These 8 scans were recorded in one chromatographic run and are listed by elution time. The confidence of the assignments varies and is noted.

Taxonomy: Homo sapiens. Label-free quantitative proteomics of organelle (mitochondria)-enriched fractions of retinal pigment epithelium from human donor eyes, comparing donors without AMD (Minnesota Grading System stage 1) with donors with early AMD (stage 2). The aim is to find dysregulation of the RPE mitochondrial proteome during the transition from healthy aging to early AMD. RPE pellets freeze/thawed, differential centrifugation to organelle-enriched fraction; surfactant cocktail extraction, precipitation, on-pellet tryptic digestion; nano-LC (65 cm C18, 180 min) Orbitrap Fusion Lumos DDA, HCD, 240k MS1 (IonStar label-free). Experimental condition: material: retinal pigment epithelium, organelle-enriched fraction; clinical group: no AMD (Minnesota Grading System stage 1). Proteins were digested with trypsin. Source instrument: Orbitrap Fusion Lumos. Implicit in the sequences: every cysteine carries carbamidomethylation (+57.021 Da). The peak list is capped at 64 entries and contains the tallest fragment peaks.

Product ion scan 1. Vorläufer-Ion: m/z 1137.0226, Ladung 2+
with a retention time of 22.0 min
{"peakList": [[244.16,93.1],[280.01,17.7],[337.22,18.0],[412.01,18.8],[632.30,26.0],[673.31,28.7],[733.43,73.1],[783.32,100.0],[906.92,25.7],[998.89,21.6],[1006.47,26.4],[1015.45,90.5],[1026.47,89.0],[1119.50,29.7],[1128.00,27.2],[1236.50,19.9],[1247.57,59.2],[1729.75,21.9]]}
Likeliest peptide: AQTDKETSEEKPPAEGSEDPK
Certainty: 0.90
Intensity explained: 59%
Fragment annotation:
mz,ion
244.16,y2
632.30,y6
1026.47,y10
1729.75,y16
673.31,b6
1119.50,b10
1247.57,b11
1015.45,b19 2+
1128.00,precursor-H2O 2+

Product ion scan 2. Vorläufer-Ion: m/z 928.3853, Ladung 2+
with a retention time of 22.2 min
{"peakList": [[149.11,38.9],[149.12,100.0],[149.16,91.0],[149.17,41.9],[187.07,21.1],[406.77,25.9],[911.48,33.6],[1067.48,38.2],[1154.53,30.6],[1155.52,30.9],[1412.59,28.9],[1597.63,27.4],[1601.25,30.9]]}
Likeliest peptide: EGGEAEESATDTTSETNK
Certainty: 0.60
Fragment annotation:
mz,ion
1067.48,y10
1154.53,y11
1412.59,y13
187.07,b2

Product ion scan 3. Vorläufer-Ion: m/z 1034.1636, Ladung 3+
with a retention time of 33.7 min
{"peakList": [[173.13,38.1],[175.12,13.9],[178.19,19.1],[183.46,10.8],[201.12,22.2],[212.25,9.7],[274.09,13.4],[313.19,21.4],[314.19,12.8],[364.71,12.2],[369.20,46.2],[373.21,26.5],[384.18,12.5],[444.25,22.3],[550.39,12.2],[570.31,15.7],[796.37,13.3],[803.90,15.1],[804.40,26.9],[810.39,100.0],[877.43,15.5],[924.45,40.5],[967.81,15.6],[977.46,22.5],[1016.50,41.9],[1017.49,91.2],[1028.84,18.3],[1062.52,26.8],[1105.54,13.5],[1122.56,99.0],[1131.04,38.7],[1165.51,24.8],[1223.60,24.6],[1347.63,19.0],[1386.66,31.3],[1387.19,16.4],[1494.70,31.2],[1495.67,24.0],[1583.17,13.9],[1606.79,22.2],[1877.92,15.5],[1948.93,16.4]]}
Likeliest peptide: SLEPAENVHGAGGGAFPASQTPSKPASADGHR
Certainty: 0.90
Intensity explained: 61%
Fragment annotation:
mz,ion
175.12,y1
369.20,y3
810.39,y8
1122.56,y11
1223.60,y12
1606.79,y16
803.90,y16 2+
877.43,y17 2+
1062.52,y23 2+
1131.04,y24 2+
924.45,y29 3+
201.12,b2
977.46,b9
1105.54,b11
1347.63,b15
1494.70,b16
796.37,b17 2+
1386.66,b30-NH3 2+
173.13,a2
313.19,internal PSK
804.40,y16 2+ 13C

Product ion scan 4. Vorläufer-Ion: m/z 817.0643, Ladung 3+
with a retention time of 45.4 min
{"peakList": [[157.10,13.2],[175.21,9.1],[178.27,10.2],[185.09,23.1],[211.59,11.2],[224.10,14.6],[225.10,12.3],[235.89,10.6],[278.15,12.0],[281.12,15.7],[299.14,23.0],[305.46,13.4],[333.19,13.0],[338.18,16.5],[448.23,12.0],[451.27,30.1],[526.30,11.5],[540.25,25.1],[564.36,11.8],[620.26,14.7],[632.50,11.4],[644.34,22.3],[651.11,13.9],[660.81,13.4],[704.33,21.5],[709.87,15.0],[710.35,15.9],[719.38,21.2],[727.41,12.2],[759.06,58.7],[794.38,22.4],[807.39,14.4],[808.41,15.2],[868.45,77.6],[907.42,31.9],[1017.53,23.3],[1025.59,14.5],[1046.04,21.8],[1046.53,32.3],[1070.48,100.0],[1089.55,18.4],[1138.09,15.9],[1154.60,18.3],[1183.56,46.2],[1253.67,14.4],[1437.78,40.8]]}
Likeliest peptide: SSPSGPSNPSNPSVEEKLEHLEK
Certainty: 0.90
Intensity explained: 41%
Fragment annotation:
mz,ion
526.30,y4
1025.59,y8
1154.60,y9
1253.67,y10
1437.78,y12
719.38,y12 2+
868.45,y15 2+
1017.53,y18 2+
1046.04,y19 2+
1089.55,y20 2+
1138.09,y21 2+
759.06,y21 3+
299.14,internal PSN
540.25,internal PSGPSN
1046.53,y19 2+ 13C

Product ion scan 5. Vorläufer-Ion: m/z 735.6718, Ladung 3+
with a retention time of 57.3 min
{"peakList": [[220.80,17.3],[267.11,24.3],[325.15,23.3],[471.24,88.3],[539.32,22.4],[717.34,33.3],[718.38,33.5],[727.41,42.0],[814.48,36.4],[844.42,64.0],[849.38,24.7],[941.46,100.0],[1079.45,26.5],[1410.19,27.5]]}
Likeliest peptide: AFQSACALPSCAPPAPSSTER
Certainty: 0.60
Fragment annotation:
mz,ion
844.42,y8
941.46,y9
471.24,y9 2+
849.38,b8

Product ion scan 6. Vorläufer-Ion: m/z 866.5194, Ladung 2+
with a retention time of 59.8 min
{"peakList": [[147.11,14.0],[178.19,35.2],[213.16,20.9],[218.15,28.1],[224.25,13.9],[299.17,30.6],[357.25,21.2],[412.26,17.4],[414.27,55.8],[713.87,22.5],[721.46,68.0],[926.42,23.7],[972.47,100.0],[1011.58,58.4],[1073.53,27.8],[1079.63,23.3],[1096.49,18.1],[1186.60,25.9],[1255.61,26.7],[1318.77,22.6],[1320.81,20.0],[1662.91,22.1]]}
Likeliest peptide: IANILKDKDPPIPVAK
Certainty: 0.90
Intensity explained: 40%
Fragment annotation:
mz,ion
147.11,y1
218.15,y2
414.27,y4
721.46,y7
299.17,b3
1011.58,b9
1318.77,b12

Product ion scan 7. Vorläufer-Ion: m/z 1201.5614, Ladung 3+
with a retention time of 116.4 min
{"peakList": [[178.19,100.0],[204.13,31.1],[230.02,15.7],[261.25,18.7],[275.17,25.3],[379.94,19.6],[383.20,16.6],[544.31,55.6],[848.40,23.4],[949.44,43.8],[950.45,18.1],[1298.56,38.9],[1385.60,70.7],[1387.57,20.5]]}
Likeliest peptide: EGITGPPADSSKPIGPDDAIDALSSDFTCGSPTAAGK
Certainty: 0.60
Fragment annotation:
mz,ion
204.13,y2
275.17,y3
544.31,y6
848.40,y9
949.44,y10
1298.56,y13
1385.60,y14
383.20,b4-H2O

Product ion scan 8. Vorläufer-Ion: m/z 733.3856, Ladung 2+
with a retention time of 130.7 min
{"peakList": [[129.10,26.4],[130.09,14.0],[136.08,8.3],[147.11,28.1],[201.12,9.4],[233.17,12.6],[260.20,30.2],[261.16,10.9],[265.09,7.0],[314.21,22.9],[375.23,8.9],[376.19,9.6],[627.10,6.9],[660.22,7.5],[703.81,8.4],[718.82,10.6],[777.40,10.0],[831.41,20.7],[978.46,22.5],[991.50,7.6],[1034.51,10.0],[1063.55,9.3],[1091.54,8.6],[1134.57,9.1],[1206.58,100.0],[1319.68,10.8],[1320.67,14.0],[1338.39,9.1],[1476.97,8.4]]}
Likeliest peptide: (-17.03)-QTSDRLFFLDLK
Certainty: 0.90
Intensity explained: 66%
Fragment annotation:
mz,ion
147.11,y1
260.20,y2
375.23,y3
831.41,b7
978.46,b8
1091.54,b9
1206.58,b10
1319.68,b11
129.10,y1-H2O
130.09,y1-NH3
1063.55,a9
233.17,internal LF-CO
261.16,internal LF